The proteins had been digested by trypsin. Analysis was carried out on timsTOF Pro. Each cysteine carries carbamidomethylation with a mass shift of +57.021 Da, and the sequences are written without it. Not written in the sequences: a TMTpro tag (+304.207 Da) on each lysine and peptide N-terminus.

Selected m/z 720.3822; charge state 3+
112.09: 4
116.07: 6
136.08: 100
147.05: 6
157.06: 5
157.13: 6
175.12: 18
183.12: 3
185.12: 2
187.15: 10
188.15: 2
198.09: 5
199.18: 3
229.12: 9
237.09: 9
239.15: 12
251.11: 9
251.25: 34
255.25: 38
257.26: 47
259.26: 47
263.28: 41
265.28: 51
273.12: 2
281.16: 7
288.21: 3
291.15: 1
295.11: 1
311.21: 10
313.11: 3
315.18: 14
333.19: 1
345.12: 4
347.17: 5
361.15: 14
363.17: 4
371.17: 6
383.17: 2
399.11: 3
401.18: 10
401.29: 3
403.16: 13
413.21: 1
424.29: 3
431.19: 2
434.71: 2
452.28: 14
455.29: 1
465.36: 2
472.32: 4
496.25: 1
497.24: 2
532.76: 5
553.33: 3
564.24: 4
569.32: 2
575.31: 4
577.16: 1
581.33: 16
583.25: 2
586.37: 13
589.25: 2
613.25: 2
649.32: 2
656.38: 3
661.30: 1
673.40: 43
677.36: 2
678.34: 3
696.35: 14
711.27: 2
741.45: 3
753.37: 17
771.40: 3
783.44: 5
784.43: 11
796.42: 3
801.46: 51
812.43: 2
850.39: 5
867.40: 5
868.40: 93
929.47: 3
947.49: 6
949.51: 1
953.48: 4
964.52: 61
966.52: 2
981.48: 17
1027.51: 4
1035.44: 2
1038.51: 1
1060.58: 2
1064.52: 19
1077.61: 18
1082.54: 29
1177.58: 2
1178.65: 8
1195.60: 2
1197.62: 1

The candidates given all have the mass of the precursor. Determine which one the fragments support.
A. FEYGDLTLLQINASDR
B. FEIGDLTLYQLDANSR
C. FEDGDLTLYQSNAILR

It is C, FEDGDLTLYQSNAILR. Match counts for b and y ions: 3 for A, 3 for B and 16 for C.

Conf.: 0.99
Annotated peaks:
ion	m/z
Y immonium	136.08
y1	175.12
internal SNA	273.12
internal QSNA	401.18
a1	424.29
b1	452.28
y4	472.32
a2	553.33
b2	581.33
y5	586.37
y6-NH3	656.38
y6	673.40
b3-H2O	678.34
b3	696.35
b4	753.37
y7-H2O	783.44
y7-NH3	784.43
y7	801.46
b5-H2O	850.39
b5	868.40
y8-NH3	947.49
y8	964.52
b6	981.48
y9-NH3	1060.58
b7-H2O	1064.52
y9	1077.61
b7	1082.54
y10	1178.65
b8	1195.60